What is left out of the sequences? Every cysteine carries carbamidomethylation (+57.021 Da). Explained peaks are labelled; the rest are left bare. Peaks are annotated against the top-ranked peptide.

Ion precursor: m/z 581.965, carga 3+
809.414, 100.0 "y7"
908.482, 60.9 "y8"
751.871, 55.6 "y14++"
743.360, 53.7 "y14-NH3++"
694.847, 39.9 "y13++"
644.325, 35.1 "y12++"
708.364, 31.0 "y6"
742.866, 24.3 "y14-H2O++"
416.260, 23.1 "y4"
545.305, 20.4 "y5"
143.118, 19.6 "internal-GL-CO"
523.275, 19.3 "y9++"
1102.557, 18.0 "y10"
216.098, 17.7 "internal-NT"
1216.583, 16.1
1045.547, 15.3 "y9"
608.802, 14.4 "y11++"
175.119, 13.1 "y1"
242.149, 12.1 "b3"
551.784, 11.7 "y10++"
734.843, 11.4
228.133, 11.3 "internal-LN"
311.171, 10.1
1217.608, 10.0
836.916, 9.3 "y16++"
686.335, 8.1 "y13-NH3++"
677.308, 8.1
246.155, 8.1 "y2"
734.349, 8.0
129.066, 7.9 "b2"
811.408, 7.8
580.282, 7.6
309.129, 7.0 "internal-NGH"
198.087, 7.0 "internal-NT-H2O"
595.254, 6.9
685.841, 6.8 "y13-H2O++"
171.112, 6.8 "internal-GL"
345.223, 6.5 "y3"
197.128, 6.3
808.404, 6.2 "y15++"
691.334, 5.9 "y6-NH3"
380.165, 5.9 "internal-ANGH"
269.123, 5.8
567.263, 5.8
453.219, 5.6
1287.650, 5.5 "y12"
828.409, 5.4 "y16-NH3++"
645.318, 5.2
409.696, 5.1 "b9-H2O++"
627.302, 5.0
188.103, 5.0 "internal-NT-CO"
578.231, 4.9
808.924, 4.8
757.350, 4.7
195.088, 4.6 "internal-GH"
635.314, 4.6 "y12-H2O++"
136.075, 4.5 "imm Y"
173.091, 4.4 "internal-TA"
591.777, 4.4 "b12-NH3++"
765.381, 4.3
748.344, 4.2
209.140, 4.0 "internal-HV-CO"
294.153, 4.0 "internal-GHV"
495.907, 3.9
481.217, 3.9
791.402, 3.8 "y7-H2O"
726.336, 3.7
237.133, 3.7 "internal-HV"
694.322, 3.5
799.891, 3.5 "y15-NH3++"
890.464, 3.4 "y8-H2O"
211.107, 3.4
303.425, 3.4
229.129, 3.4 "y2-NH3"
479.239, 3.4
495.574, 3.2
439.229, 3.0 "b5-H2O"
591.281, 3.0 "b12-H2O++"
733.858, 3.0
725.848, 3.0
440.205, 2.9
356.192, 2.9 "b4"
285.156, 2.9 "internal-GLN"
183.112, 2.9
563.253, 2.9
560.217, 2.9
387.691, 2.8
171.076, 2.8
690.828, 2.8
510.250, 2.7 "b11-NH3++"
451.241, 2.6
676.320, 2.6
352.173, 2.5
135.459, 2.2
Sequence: AGLNTANGHVTYEAVAR
Chance of being right: 99%
Alternative assignments: none close
Calculated monoisotopic mass: 1742.8700 Da
Explained intensity: 79%
Bonds covered: 16 of 16
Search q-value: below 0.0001
From protein: Alanine dehydrogenase (BATR1942_13785, A0ABM5M0W5)
Protein positions: 340-356

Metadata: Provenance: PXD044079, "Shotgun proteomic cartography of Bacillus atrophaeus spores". Sample from Bacillus atrophaeus ATCC 9372. The sample: strain: ATCC 9372; material: spores; extract: SDS-PAGE single band, trypsin digest. Peptides were generated by digestion with trypsin. Spectra were acquired on Q Exactive HF.